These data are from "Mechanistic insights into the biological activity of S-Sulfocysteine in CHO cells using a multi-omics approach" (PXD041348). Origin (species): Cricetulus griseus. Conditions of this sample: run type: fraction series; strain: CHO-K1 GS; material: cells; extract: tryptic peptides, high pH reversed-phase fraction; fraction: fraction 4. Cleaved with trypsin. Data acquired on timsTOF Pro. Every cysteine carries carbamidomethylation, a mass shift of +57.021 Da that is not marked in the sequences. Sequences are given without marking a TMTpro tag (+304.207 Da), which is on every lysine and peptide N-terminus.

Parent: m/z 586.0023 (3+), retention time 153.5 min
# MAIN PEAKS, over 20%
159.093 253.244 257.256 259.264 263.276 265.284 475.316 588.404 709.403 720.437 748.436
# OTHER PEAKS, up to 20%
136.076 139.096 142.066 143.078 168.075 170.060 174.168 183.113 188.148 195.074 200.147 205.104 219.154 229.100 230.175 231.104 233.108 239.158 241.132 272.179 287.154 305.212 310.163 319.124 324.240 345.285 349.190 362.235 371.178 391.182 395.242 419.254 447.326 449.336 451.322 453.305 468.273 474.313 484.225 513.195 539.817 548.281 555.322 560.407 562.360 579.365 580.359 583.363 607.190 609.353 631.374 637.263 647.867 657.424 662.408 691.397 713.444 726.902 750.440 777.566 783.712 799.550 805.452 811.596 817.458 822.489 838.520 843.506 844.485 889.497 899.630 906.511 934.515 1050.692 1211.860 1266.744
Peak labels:
* 159.093 = imm. W
* 305.212 = tag ion
* 362.235 = b1
* 447.326 = a2
* 451.322 = y1
* 475.316 = b2
* 560.407 = a3
* 562.360 = y2-H2O
* 580.359 = y2
* 588.404 = b3
* 691.397 = y3-H2O
* 709.403 = y3
* 720.437 = a4
* 748.436 = b4
* 805.452 = y4-NH3
* 822.489 = y4
* 934.515 = b5
Rank 1: GLLCWIEEK (prob. 0.99)
Calculated monoisotopic mass: 1754.9886 Da | Precursor error: -2.0 ppm | Bond coverage: 8 of 8 | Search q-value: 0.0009 | From protein: Biliverdin reductase A (Blvra, A0A8C2QCP6) | Protein positions: 210-218 | Organism: Cricetulus griseus | Observed mass: 1754.985 Da | Residues whose order the peaks leave open: none